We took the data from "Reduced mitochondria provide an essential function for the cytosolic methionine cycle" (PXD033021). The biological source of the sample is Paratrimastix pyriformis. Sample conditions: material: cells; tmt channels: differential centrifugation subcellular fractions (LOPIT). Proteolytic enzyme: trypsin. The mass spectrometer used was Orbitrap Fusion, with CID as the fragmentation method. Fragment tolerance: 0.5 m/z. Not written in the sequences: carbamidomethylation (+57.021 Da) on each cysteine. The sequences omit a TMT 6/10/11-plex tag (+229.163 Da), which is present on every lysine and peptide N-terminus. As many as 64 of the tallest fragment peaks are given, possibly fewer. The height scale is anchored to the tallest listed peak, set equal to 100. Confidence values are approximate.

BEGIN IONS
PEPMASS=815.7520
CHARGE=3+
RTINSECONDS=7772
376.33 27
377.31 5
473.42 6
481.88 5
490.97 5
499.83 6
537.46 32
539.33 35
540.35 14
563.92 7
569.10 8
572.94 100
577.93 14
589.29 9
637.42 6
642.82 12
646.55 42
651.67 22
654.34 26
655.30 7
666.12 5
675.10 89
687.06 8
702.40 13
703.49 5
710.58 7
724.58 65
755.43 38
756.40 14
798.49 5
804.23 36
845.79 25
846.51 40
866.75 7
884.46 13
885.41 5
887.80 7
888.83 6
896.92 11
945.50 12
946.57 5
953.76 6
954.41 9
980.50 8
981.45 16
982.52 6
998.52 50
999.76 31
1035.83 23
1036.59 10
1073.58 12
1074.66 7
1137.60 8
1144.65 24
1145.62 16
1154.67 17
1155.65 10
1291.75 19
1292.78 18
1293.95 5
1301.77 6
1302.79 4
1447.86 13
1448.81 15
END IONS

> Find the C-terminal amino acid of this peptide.
Lysine, i.e. K.

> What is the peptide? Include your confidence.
{"MLDIDQQAFGVNETDYK": 0.99}

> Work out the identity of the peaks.
y1	376.33
y2	539.33
y3	654.34
y4	755.43
y5	884.46
y6	998.52
y6++	499.83
y8	1154.67
y8++	577.93
y9	1301.77
y9++	651.67
y10++	687.06
b3	589.29
b4	702.40
b6	945.50
b7	1073.58
b7++	537.46
b8	1144.65
b8++	572.94
b9	1291.75
b9++	646.55
b10++	675.10
b11	1447.86
b11++	724.58
b13++	845.79
b14++	896.92
b15++	954.41
b16++	1035.83
y6-H2O	980.50
y6-NH3	981.45
y8-NH3	1137.60
b8-H2O++	563.92
b10-H2O++	666.12
y9-NH3++ or y9-H2O++	642.82
y1 iso1	377.31
y2 iso1	540.35
y3 iso1	655.30
b4 iso1	703.49
y4 iso1	756.40
y5 iso1	885.41
b6 iso1	946.57
y6-NH3 iso1	982.52
b7 iso1	1074.66
b8 iso1	1145.62
y8 iso1	1155.65
b9 iso1	1292.78
y9 iso1	1302.79
b11 iso1	1448.81

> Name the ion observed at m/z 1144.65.
The m/z 1144.65 peak is b8, meaning the first 8 residues (MLDIDQQA), charge 1+.

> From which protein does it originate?
DNA sliding clamp PCNA (PAPYR_299, A0ABQ8UY56), residues 118 to 134.